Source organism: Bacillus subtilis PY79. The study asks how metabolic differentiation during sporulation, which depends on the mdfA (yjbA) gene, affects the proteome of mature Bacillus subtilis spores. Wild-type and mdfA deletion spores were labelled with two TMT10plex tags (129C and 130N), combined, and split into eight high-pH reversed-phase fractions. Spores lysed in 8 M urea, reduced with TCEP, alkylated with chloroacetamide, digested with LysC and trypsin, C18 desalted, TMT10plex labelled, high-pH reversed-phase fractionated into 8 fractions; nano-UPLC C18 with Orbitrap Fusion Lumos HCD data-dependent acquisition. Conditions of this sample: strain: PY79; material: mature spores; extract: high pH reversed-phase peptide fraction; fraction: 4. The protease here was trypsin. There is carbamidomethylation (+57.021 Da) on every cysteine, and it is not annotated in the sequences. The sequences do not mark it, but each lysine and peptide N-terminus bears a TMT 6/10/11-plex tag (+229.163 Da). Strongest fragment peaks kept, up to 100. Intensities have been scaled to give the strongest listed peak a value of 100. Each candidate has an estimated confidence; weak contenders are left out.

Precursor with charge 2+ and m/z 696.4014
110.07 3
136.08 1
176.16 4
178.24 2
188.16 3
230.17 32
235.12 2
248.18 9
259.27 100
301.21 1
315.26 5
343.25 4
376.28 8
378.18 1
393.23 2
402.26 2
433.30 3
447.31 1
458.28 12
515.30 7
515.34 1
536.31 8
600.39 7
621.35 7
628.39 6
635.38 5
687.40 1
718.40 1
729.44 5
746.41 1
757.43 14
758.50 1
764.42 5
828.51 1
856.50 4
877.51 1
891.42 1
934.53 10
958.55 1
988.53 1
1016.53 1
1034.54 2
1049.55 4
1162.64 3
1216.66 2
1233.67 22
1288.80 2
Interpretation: LDGIEVCK (firm, 99%)
Modified residues: only the fixed ones; Molecular formula: C55[13C]8H108N12[15N]2O18S; Theoretical neutral mass: 1390.7896 Da; Bonds covered: 7 of 7; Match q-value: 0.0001; Protein's organism: Bacillus subtilis; Order taken from the database: none
What each peak is: 230.17 cleaved tag, 315.26 a1, 343.25 b1, 376.28 y1, 458.28 b2, 515.30 b3, 536.31 y2, 600.39 a4, 628.39 b4, 635.38 y3, 687.40 parent-H2O^2, 729.44 a5, 746.41 y4-H2O, 757.43 b5, 764.42 y4, 828.51 a6, 856.50 b6, 877.51 y5, 934.53 y6, 988.53 a7, 1016.53 b7, 1049.55 y7